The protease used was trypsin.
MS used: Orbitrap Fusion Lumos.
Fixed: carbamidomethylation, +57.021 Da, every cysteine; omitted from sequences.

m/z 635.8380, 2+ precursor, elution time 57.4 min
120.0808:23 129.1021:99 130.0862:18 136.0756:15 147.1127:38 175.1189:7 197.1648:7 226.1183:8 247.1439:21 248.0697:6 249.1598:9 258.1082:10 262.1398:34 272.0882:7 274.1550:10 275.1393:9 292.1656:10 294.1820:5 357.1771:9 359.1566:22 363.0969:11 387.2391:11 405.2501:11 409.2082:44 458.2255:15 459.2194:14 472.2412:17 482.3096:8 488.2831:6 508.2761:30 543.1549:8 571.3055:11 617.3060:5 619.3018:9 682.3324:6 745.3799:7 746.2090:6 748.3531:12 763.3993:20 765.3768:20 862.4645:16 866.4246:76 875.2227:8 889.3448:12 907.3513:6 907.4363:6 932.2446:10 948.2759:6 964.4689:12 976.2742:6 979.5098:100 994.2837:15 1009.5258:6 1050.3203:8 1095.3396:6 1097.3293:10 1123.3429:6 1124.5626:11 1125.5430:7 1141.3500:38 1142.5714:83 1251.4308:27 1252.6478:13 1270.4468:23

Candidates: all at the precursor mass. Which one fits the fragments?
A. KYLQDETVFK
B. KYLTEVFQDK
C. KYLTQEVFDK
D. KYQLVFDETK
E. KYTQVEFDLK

Result: C, KYLTQEVFDK. Count of matched b and y ions: 8 for A, 10 for B, 14 for C, 5 for D and 5 for E.

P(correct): 0.99
Marked peaks: 120.0808 -> immonium F | 129.1021 -> y1-H2O | 130.0862 -> y1-NH3 | 136.0756 -> immonium Y | 147.1127 -> y1 | 247.1439 -> int(VF) | 258.1082 -> int(QE) | 262.1398 -> y2 | 274.1550 -> b2-H2O | 275.1393 -> b2-NH3 | 292.1656 -> b2 | 357.1771 -> int(QEV) | 359.1566 -> int(TQE) | 387.2391 -> b3-H2O | 405.2501 -> b3 | 409.2082 -> y3 | 458.2255 -> int(TQEV) | 472.2412 -> int(LTQE) | 488.2831 -> b4-H2O | 508.2761 -> y4 | 748.3531 -> y6-NH3 | 763.3993 -> b6 | 765.3768 -> y6 | 862.4645 -> b7 | 866.4246 -> y7 | 979.5098 -> y8 | 1009.5258 -> b8 | 1124.5626 -> b9 | 1125.5430 -> y9-NH3 | 1142.5714 -> y9